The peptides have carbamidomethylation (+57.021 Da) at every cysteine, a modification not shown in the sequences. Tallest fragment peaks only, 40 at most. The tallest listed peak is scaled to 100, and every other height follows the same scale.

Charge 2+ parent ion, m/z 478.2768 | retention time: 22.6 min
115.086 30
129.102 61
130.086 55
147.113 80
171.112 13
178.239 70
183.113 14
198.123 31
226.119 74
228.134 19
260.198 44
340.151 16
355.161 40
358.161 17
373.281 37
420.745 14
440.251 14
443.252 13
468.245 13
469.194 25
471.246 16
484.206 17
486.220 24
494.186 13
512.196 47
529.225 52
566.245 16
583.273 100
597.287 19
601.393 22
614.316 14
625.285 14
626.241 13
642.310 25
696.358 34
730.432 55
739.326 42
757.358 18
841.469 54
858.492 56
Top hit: PQELDILK [very strong, 99%]
Elemental formula: C43H74N10O14
Monoisotopic mass: 954.5386 Da
Mass error: +0.5 ppm
Intensity explained: 66%
Bond coverage: 7 of 7
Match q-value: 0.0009
Termini: one end was not made by the enzyme
Ion assignments: 147.113 [y1] | 260.198 [y2] | 373.281 [y3] | 601.393 [y5] | 730.432 [y6] | 858.492 [y7] | 226.119 [b2] | 355.161 [b3] | 468.245 [b4] | 583.273 [b5] | 696.358 [b6] | 129.102 [y1-H2O] | 130.086 [y1-NH3] | 841.469 [y7-NH3] | 420.745 [y7-H2O^2] | 566.245 [b5-NH3] | 198.123 [a2] | 440.251 [a4] | 340.151 [internal ELD-H2O] | 358.161 [internal ELD] | 471.246 [internal ELDI] | 486.220 [internal QELD]

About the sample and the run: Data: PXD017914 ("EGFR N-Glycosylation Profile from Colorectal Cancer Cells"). Source species: Homo sapiens. Experimental condition: material: EGFR immunoprecipitate from colorectal cancer cells (in-gel digest); extract: EGFR immunoprecipitation, ~170 kDa gel band. Proteins were subjected to digestion with trypsin. Instrument used: Orbitrap Fusion. Fragmentation used: HCD.